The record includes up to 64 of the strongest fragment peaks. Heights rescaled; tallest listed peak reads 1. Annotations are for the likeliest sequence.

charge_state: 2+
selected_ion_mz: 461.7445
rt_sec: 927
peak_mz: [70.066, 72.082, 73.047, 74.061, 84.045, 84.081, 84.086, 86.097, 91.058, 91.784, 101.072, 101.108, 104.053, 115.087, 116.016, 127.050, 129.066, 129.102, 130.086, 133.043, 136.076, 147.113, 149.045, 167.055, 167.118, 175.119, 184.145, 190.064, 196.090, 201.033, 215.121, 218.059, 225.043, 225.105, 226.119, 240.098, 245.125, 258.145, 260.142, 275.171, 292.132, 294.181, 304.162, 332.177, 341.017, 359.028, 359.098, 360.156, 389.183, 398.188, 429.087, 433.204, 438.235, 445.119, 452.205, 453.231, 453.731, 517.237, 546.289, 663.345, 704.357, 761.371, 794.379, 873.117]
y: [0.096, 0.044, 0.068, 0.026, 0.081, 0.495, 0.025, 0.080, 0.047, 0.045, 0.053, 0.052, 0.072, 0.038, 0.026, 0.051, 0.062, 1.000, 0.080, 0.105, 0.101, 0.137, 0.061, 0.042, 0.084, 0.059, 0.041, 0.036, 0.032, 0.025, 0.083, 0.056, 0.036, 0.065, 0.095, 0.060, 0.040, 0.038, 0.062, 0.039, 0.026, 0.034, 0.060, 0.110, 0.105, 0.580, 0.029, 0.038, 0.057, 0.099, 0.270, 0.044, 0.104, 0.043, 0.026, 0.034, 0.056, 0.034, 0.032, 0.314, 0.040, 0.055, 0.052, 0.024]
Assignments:
- 147.113: y1
- 275.171: y2
- 438.235: y3
- 663.345: y5
- 332.177: y5++
- 794.379: y6
- 260.142: b2
- 129.102: y1-H2O
- 130.086: y1-NH3
- 258.145: y2-NH3
- 389.183: y6-NH3++
- 101.108: a1
- 453.231: precursor-NH3++
- 517.237: int PQYQ
- 70.066: immonium P
- 84.045: immonium Q-NH3
- 84.081: immonium K-NH3
- 101.072: immonium Q
- 104.053: immonium M
- 136.076: immonium Y
Best match: KMPQYQK - 99%
Modified residues: none | Formula: C41H67N11O11S | Calculated mass: 921.4742 Da | Mass error: +0.2 ppm | Cleavages seen: 5 of 6 | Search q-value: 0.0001 | Residues whose order the peaks leave open: P3-Q4

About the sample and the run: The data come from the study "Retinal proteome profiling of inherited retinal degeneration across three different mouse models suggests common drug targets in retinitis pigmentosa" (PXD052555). The origin of the sample is Mus musculus. Sample conditions: material: retina; genotype: wild type; health: healthy; time: postnatal day 38; setting: dark rearing to postnatal day 28, then cyclic light rearing for 9 days; sex: female. Digestion enzyme: trypsin. How were the spectra acquired? On Q Exactive, using HCD.